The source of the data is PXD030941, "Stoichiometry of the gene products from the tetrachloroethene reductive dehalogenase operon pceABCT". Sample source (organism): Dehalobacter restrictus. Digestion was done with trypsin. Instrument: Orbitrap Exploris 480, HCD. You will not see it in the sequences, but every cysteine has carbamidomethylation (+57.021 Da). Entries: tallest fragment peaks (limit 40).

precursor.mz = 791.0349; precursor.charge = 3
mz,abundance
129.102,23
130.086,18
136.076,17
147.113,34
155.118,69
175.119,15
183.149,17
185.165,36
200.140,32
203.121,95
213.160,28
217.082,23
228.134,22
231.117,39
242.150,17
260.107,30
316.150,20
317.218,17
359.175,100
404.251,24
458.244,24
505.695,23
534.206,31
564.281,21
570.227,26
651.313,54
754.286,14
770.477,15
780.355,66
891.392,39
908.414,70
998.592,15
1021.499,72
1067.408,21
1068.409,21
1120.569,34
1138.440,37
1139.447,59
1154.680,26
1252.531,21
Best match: VMQVIEEAGGAIVLQESCSGIK, carrying an iron(III) ion in place of three protons (+52.911 Da) at an undetermined site [90%]
From protein: 2-hydroxyacyl-CoA dehydratase (GQ588_12615, A0A857DJ96)
Residues: 253-274
Fragment annotation: 129.102 -> y_1-H2O; 130.086 -> y_1-NH3; 147.113 -> y_1; 185.165 -> VI-CO internal; 200.140 -> QV-CO internal; 203.121 -> a_2; 213.160 -> VI internal; 217.082 -> ES internal; 228.134 -> QV internal; 231.117 -> b_2; 242.150 -> LQ internal; 260.107 -> MQ internal; 317.218 -> y_3; 359.175 -> b_3; 404.251 -> y_4; 458.244 -> b_4; 564.281 -> y_5; 651.313 -> y_6; 780.355 -> y_7; 891.392 -> y_8-NH3; 908.414 -> y_8; 1021.499 -> y_9; 1067.408 -> b_10; 1068.409 -> b_10 isotope; 1120.569 -> y_10; 1138.440 -> b_11